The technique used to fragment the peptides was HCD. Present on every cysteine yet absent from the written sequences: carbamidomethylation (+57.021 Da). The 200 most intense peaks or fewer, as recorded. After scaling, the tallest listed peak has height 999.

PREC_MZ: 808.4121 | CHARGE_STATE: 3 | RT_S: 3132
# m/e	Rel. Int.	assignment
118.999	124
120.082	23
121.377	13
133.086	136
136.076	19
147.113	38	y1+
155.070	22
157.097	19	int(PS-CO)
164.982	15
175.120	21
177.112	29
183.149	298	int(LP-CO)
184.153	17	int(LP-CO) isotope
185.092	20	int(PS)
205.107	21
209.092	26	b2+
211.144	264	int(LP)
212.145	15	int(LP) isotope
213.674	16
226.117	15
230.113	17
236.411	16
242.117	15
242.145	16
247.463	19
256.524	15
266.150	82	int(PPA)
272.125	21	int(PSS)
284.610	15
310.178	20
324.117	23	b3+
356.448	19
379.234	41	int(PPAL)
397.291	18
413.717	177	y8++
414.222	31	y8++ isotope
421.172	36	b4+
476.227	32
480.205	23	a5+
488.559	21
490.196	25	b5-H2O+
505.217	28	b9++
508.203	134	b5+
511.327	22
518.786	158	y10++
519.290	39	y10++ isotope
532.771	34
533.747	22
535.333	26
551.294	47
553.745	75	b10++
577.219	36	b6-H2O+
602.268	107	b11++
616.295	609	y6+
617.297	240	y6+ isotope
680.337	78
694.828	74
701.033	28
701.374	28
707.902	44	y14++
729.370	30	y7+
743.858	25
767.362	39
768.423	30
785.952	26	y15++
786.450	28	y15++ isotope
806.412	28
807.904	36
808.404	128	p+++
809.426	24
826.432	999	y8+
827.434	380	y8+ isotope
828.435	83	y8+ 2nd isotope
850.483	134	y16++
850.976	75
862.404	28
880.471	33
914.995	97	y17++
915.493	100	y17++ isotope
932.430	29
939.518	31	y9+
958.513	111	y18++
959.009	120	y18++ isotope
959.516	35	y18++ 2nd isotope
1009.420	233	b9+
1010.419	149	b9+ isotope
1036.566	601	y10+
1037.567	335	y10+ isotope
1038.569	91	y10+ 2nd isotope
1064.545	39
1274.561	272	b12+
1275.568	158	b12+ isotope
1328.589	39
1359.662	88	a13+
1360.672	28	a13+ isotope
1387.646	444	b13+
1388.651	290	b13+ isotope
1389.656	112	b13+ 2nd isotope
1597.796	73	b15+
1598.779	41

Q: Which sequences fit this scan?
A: [-17.0265]-QPDPSSEERPPALPLPLPGGEEK
Reliability: near certain
Lower-ranked matches: -

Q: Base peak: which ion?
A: The identity of the m/z 826.432 peak is y8+: the last 8 residues (PLPGGEEK), charge 1+.

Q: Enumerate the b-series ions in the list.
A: b2, b3, b4, b5, b9, b10, b11, b12, b13 and b15.

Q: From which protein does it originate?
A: Synaptotagmin-3 (SYT3, Q9BQG1), residues 241 to 263.

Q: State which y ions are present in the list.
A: y1, y6, y7, y8, y9, y10, y14, y15, y16, y17 and y18.